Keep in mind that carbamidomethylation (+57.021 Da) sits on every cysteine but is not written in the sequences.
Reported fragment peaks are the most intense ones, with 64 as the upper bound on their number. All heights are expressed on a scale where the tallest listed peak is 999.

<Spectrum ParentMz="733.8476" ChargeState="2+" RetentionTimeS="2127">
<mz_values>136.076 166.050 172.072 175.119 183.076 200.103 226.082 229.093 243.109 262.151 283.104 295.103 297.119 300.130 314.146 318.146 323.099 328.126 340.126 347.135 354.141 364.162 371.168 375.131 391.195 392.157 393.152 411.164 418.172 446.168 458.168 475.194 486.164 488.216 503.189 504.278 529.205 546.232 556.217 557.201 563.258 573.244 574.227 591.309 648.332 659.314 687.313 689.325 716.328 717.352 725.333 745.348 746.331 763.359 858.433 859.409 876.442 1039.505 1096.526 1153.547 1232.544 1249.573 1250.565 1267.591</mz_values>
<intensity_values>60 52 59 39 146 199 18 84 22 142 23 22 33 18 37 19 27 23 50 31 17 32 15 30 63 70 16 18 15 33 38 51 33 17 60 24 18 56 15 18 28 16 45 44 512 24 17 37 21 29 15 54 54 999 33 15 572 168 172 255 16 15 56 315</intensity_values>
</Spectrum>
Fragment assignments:
* 175.119 = y1 +R
* 262.151 = y2 +S
* 391.195 = y3 +E
* 504.278 = y4 +I
* 591.309 = y5 +S
* 648.332 = y6 +G
* 763.359 = y7 +N[Deamidated]
* 876.442 = y8 +I
* 1039.505 = y9 +Y
* 1096.526 = y10 +G
* 1153.547 = y11 +G
* 1267.591 = y12 +N
* 200.103 = b2 +AQ
* 314.146 = b3 +N
* 371.168 = b4 +G
* 745.348 = y7-H2O
* 746.331 = y7-NH3
* 858.433 = y8-H2O
* 859.409 = y8-NH3
* 1249.573 = y12-H2O
* 1250.565 = y12-NH3
* 689.325 = y13-H2O++
* 183.076 = b2-NH3
* 297.119 = b3-NH3
* 354.141 = b4-NH3
* 411.164 = b5-NH3
* 573.244 = b6-H2O
* 574.227 = b6-NH3
* 687.313 = b7-NH3
* 725.333 = precursor-NH3++
* 172.072 = int(NG)
* 229.093 = int(NGG)
* 243.109 = int(QN)
* 300.130 = int(QNG)
* 392.157 = int(NGGY)
* 136.076 = immonium Y
Top candidate: AQNGGYIN[Deamidated]GSIESR (very high)
PTMs: deamidation on N8; Elemental formula: C60H95N19O24; Monoisotopic mass: 1465.6797 Da; Share of listed intensity explained: 84%; Bonds covered: 12 of 13; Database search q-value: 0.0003; Source protein: Inactive ATP-dependent zinc metalloprotease FTSHI 5 (KIW84_063900, A0A9D4WB26); Precursor neutral mass: 1465.681 Da; Stretches of unproven order: A1-Q2

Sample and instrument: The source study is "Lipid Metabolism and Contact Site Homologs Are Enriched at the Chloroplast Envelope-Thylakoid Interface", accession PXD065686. Species sampled: Lathyrus oleraceus. Sample details: material: chloroplast membrane fraction; extract: sucrose gradient membrane fraction, in-gel tryptic digest. The digestion used trypsin. Acquisition was done on Orbitrap Eclipse.